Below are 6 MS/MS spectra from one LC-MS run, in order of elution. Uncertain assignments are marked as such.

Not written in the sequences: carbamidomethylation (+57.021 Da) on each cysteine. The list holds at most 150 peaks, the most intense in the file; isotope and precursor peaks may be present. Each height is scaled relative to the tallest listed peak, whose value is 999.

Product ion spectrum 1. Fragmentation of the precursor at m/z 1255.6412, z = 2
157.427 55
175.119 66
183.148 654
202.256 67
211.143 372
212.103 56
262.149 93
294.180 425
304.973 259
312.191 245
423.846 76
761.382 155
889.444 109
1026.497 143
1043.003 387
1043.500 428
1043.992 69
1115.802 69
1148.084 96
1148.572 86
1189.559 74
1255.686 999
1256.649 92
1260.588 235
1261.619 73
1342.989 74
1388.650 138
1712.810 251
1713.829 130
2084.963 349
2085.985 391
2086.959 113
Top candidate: LTPIPSTSPNLQAYHQGNTQVSR as its M+1 isotope
Match confidence: very strong
Other candidates: none found
Assignments:
175.12: y(1)
183.15: int(PI-CO)
211.14: int(PI)
212.10: int(PN)
262.15: y(2)
294.18: b(3)-H2O
312.19: b(3)
761.38: y(7)
889.44: y(8)
1026.50: y(9)
1043.00: y(19)(2+)
1043.50: y(19)(2+) iso1
1043.99: y(19)(2+) iso2
1148.08: y(21)(2+)
1189.56: y(10)
1260.59: y(11)
1388.65: y(12)
1712.81: y(15)
2084.96: y(19)

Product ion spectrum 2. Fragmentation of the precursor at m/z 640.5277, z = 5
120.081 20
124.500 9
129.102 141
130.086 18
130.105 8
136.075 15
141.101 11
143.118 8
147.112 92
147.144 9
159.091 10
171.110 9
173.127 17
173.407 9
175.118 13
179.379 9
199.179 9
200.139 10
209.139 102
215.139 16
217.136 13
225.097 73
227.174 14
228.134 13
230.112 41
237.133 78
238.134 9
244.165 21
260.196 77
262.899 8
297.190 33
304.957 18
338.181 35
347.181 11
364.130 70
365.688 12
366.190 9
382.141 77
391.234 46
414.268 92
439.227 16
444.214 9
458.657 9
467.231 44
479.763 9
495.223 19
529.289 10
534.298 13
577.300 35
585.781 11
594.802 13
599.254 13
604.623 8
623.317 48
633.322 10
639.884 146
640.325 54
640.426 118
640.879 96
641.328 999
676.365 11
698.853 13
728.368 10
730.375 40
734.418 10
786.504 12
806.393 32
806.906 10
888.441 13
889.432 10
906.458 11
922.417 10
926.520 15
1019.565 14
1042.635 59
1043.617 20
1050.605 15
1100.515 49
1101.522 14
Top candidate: SHITIPTAHVMPSTLGASPAKPN(deam)SAPSGPSSAK as its M+1 isotope
Match confidence: strong
Other candidates: none found
Assignments:
129.10: y(1)-H2O
130.09: y(1)-NH3
130.11: y(1)-H2O iso1
147.11: y(1)
200.14: y(2)-H2O
225.10: b(2)
297.19: int(PAK)
338.18: b(3)
365.69: y(8)(2+)
366.19: y(8)(2+) iso1
439.23: b(4)
529.29: b(10)(2+)
534.30: b(5)-H2O
594.80: b(11)(2+)
633.32: y(7)
640.33: prec(5+)
698.85: y(15)(2+)
728.37: b(14)-H2O(2+)
730.38: y(8)
806.39: y(18)(2+)
888.44: y(10)
1100.52: y(12)
1101.52: y(12) iso1

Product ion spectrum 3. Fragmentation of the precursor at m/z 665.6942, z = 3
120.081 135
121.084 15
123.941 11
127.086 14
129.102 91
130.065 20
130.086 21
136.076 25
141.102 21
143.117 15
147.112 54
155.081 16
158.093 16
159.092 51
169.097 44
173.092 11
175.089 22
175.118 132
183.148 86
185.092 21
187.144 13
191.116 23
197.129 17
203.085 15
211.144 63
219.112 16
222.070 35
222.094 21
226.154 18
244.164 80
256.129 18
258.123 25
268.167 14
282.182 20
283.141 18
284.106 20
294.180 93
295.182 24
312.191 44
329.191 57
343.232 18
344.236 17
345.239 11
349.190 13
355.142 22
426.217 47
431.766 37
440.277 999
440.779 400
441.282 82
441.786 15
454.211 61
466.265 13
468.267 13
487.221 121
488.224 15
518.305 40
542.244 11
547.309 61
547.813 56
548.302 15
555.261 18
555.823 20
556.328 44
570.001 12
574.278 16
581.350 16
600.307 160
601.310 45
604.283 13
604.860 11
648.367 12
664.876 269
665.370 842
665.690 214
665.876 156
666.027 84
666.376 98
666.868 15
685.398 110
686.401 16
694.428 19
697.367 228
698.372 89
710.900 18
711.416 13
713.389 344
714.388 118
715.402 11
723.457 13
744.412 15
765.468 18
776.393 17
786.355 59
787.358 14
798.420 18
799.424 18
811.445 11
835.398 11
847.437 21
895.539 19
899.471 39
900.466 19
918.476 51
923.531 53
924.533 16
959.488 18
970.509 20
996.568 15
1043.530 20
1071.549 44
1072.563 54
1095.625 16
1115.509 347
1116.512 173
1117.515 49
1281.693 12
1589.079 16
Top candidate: RGSADIIPLTATTPPCVPK as its M+1 isotope
Match confidence: very strong
Other candidates: none found
Assignments:
129.10: y(1)-H2O
130.09: y(1)-NH3
147.11: y(1)
226.15: y(2)-H2O
244.16: y(2)
294.18: int(PLT-H2O)
295.18: int(PLT-H2O) iso1
312.19: int(PLT)
343.23: y(3)
349.19: y(6)(2+)
355.14: int(PPC)
454.21: int(PPCV)
487.22: b(5)
488.22: b(5) iso1
548.30: b(11)(2+)
600.31: b(6)
601.31: b(6) iso1
685.40: a(7)
686.40: a(7) iso1
697.37: y(6)
698.37: y(6) iso1
713.39: b(7)
714.39: b(7) iso1
798.42: y(7)
799.42: y(7) iso1
895.54: a(9)
899.47: y(8)
923.53: b(9)
924.53: b(9) iso1
970.51: y(9)
1071.55: y(10)
1095.63: b(11)
1281.69: y(12)

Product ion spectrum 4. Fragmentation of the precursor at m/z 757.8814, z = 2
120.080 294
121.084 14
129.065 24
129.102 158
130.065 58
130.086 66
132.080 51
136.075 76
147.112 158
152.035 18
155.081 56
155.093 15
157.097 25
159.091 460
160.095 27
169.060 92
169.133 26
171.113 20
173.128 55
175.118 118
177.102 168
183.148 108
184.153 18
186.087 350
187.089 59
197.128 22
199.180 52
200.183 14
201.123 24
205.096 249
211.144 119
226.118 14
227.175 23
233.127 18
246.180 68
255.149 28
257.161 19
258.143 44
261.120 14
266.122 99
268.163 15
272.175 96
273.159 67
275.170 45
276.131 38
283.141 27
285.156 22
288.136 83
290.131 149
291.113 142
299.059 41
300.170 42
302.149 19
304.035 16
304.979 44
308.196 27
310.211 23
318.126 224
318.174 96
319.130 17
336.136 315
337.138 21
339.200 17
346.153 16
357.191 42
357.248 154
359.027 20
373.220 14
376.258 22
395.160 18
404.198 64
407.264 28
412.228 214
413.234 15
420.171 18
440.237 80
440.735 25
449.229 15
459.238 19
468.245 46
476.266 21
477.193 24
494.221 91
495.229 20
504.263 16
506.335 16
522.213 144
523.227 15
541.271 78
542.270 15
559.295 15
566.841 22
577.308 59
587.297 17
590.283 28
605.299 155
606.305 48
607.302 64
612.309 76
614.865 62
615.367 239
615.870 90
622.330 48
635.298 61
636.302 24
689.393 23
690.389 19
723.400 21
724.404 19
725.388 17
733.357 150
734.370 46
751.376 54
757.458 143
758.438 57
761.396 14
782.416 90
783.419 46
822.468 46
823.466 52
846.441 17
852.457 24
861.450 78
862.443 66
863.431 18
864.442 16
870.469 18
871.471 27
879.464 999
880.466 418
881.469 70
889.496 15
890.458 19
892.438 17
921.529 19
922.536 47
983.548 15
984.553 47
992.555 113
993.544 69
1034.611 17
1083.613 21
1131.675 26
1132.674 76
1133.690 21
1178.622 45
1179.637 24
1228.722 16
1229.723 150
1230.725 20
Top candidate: GFMWLPGLAEHQK as its M+1 isotope
Match confidence: very strong
Other candidates: none found
Assignments:
120.08: immonium F
121.08: immonium F iso1
129.10: y(1)-H2O
130.09: y(1)-NH3
147.11: y(1)
155.08: int(PG)
159.09: immonium W
160.10: immonium W iso1
171.11: int(GL)
177.10: a(2)
183.15: int(LP-CO)
184.15: int(LP-CO) iso1
205.10: b(2)
211.14: int(LP)
257.16: y(2)-H2O
258.14: y(2)-NH3
266.12: int(HQ)
268.16: int(LPG)
272.18: int(WL-CO)
275.17: y(2)
300.17: int(WL)
318.13: b(3)-H2O
319.13: b(3)-H2O iso1
336.14: b(3)
337.14: b(3) iso1
339.20: int(PGLA)
412.23: y(3)
413.23: y(3) iso1
440.24: y(8)(2+)
440.74: y(8)(2+) iso1
468.25: int(PGLAE)
494.22: a(4)
495.23: a(4) iso1
522.21: b(4)
541.27: y(4)
542.27: y(4) iso1
605.30: int(PGLAEH)
606.31: int(PGLAEH) iso1
607.30: a(5)
612.31: y(5)
635.30: b(5)
636.30: b(5) iso1
725.39: y(6)
782.42: y(7)
783.42: y(7) iso1
861.45: y(8)-H2O
879.46: y(8)
880.47: y(8) iso1
881.47: y(8) iso2
992.56: y(9)
1178.62: y(10)

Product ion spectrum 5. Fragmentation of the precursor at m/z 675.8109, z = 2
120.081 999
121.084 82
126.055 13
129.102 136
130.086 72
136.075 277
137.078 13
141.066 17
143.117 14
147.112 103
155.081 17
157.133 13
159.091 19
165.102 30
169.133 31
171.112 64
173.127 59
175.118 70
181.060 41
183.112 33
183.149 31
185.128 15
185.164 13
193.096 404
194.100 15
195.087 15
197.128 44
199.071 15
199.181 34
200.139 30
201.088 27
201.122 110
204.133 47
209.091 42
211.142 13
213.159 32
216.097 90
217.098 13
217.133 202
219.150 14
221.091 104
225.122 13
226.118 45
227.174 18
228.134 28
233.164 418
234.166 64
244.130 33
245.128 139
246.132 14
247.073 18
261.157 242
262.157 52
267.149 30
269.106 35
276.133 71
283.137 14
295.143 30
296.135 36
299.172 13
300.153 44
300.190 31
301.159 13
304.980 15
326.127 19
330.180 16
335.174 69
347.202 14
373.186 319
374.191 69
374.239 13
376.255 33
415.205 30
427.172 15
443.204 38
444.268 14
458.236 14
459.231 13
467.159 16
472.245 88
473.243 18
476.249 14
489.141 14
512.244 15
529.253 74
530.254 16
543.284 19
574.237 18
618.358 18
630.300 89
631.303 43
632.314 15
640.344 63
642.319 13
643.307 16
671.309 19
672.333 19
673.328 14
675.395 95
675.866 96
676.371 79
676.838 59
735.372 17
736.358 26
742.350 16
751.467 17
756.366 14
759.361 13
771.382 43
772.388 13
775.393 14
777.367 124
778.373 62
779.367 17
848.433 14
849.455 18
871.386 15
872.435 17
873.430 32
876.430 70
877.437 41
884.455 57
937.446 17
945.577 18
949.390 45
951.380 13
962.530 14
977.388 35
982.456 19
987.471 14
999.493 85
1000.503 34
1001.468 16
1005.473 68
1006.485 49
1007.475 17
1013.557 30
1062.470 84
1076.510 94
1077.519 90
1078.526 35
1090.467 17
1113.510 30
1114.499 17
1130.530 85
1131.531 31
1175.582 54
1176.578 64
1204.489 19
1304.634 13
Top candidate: unassigned

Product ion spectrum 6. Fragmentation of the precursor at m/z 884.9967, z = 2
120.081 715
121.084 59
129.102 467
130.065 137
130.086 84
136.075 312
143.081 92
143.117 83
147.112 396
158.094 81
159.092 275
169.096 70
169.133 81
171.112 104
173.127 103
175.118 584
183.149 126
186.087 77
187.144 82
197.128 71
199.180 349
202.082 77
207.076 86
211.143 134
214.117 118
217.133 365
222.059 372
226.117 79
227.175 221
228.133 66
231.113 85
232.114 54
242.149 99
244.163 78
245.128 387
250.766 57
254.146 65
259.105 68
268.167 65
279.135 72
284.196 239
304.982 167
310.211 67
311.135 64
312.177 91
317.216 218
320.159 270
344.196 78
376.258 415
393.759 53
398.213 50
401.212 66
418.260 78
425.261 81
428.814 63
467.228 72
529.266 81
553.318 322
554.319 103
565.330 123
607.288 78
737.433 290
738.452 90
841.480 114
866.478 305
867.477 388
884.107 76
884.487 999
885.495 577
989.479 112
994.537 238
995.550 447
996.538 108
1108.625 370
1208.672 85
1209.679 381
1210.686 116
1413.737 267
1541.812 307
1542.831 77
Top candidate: ILGAGFTLQEALGALHR as its M+2 isotope
Match confidence: very strong
Other candidates: none found
Assignments:
120.08: immonium F
121.08: immonium F iso1
158.09: y(1)-NH3
175.12: y(1)
186.09: int(GAG)
199.18: a(2)
227.18: b(2)
242.15: int(LGA)
284.20: b(3)
312.18: y(2)
425.26: y(3)
553.32: y(5)
554.32: y(5) iso1
737.43: y(7)
866.48: y(8)
867.48: y(8) iso1
994.54: y(9)
1208.67: y(11)
1209.68: y(11) iso1
1210.69: y(11) iso2

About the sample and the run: Sample source (organism): Mus musculus. Recorded for this sample: material: male germ cells; fraction: fraction 5. Protease for the digest: trypsin. For these measurements the instrument was Q Exactive HF and fragmentation was done by HCD.